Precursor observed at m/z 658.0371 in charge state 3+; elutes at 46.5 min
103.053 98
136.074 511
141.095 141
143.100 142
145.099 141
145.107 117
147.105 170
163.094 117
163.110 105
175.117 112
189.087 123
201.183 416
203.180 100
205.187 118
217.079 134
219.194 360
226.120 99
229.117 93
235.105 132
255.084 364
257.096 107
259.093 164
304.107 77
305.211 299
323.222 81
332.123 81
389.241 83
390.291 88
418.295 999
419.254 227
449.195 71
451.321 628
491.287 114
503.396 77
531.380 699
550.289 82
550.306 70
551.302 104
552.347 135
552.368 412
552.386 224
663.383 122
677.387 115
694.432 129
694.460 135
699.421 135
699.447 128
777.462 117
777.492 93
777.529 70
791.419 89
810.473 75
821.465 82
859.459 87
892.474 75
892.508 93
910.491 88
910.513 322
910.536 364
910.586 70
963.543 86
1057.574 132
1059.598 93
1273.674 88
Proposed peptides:
1) (itraq8)-LLYTDFSEFTK(itraq8) (confident, 99%)
Chemical formula: C79[13C]14H142N18[15N]2O26
Theoretical neutral mass: 1971.0815 Da
Precursor error: +4.1 ppm
Explained intensity: 42%
Backbone bonds with an ion: 8 of 10
Precursor neutral mass: 1971.089 Da
Fragment annotation: b1 = 418.295, b2 = 531.380, y1 = 451.321, imm Y = 136.074, y2 = 552.368, b5 = 910.513, whole tag = 305.211, b6 = 1057.574, b3 = 694.432, y3 = 699.447, b4-H2O = 777.492, b5-H2O = 892.508, b8 = 1273.674, a2 = 503.396, y4-H2O = 810.473

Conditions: The sample was sourced from Arachis hypogaea. The sample: run type: fraction series; material: shell; extract: high-pH reversed-phase peptide fraction; itraq channels: mixed treatment conditions. Digestion: trypsin. What were the spectra measured on? TripleTOF 5600.